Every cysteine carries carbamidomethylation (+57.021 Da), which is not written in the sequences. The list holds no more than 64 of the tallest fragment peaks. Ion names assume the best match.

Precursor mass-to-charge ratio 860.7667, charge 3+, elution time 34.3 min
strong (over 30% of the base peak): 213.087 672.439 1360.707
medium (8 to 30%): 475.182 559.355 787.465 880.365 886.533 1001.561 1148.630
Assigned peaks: {"y5": 559.355, "y6 +L": 672.439, "y7 +D": 787.465, "y8 +V": 886.533, "y9 +D": 1001.561, "y10 +F": 1148.630, "y12 +PD": 1360.707, "b8": 880.365, "int PD": 213.087, "int PDFD": 475.182}
Candidate: QSM(ox)TLSSEVQIPDFDVDLGTILR
Est. probability: 90%
Chemical formula: C111H182N28O40S | Calculated monoisotopic mass: 2579.2789 Da | Share of listed intensity explained: 100% | From protein: Apolipoprotein B-100 (APOB, P04114) | Species: Homo sapiens | Precursor neutral mass: 2579.278 Da | Stretches of unproven order: Q1-E8, V9-I11, P12-D13, G19-R23

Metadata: Organism of origin: Homo sapiens. Neutrophils in RPMI with 2% AB serum stimulated 4 h; NETs released by micrococcal nuclease, captured on Strataclean beads, on-bead trypsin digestion; nanoLC C18 1 h gradient, Q Exactive HF positive DDA top-10 HCD, label-free quantification. The sample: material: neutrophil extracellular trap proteins (nuclease-released); treatment: PMA (phorbol 12-myristate 13-acetate); dose: 50 nM; time: 4 h stimulation; medium: RPMI 1640 with 2% human AB serum. The enzyme used for digestion was trypsin.